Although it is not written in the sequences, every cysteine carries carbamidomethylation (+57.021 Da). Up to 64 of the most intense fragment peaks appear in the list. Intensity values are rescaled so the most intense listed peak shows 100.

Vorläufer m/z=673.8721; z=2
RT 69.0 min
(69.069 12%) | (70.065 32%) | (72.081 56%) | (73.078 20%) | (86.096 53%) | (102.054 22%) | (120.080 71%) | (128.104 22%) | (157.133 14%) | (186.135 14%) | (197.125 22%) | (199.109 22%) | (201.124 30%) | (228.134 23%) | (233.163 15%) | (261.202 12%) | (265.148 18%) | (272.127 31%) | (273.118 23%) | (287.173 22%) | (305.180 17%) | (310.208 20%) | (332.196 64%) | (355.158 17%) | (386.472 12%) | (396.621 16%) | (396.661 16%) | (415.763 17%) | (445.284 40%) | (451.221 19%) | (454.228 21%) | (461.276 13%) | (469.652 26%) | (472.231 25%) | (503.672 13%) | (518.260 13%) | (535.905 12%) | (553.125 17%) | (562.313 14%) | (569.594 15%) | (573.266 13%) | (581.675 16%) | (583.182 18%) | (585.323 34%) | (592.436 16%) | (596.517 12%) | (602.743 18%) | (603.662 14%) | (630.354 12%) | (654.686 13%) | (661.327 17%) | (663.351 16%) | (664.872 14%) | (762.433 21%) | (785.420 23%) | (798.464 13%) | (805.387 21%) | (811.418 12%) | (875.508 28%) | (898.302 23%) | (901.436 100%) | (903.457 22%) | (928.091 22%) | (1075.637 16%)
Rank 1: DGVTVLVTGSLTGK (highly likely)
Mods: none | Formula: C58H103N15O21 | Monoisotopic mass: 1345.7453 Da | Error: -11.6 ppm | Share of listed intensity explained: 25% | Bonds covered: 5 of 13 | Protein: Putative G3BP-like protein (L484_021031, W9QR06) | Residues: 91-104 | Precursor neutral mass: 1345.730 Da | Order taken from the database: D1-V3, T4-V5, V7-T8, G9-L11, T12-K14
Peak labels:
* 305.180 = y3 +TGK
* 562.313 = y6 +GSL
* 762.433 = y8 +VT
* 875.508 = y9 +L
* 1075.637 = y11 +TV
* 272.127 = b3 +DGV
* 472.231 = b5 +TV
* 585.323 = b6 +L
* 287.173 = y3-H2O
* 355.158 = b4-H2O
* 454.228 = b5-H2O
* 664.872 = precursor-H2O²⁺
* 72.081 = immonium V
* 86.096 = immonium L/I

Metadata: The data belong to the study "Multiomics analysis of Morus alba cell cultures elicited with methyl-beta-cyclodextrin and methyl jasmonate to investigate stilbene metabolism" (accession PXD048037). The biological material was derived from Morus alba. Sample conditions: material: suspension culture cells; extract: total protein, phenol extraction, tryptic digest. Peptides were generated by digestion with trypsin. Mass spectrometer: 6550 iFunnel Q-TOF LC/MS. Fragmentation method: CID.